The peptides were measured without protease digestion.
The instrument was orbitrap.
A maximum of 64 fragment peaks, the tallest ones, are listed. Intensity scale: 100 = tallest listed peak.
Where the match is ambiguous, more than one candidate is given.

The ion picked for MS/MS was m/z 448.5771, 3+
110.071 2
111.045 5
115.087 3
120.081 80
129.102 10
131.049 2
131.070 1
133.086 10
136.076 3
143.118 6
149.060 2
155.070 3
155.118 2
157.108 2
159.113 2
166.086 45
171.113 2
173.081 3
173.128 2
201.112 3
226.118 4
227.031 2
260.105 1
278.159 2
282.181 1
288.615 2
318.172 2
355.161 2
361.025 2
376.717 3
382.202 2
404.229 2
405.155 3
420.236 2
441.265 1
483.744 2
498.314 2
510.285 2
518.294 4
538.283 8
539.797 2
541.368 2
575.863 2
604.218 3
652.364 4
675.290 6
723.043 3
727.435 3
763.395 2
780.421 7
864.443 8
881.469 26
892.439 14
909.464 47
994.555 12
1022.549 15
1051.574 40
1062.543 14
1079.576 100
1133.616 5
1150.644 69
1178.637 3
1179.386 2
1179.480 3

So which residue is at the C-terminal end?
F, that is, phenylalanine.

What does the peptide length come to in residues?
It contains 11 residues.

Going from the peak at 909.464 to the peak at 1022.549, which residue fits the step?
Between the peaks lies a gap of 113.085, matching leucine or isoleucine (L/I), for which the residue mass is 113.084.

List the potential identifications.
RQRNPQELGVF, almost certain

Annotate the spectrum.
166.086 y(1)
441.265 b(3)
278.159 b(4)++
652.364 b(5)
780.421 b(6)
909.464 b(7)
1022.549 b(8)
1079.576 b(9)
1178.637 b(10)
538.283 b(4)-NH3
318.172 b(5)-NH3++
763.395 b(6)-NH3
382.202 b(6)-NH3++
892.439 b(7)-NH3
1062.543 b(9)-NH3
881.469 a(7)
994.555 a(8)
1051.574 a(9)
1150.644 a(10)
143.118 LG-CO internal
171.113 LG internal
226.118 PQ internal
355.161 PQE internal
120.081 immonium F

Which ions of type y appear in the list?
y1.

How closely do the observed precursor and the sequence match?
Using the theoretical m/z of 448.5775, one obtains an error of -0.8 ppm.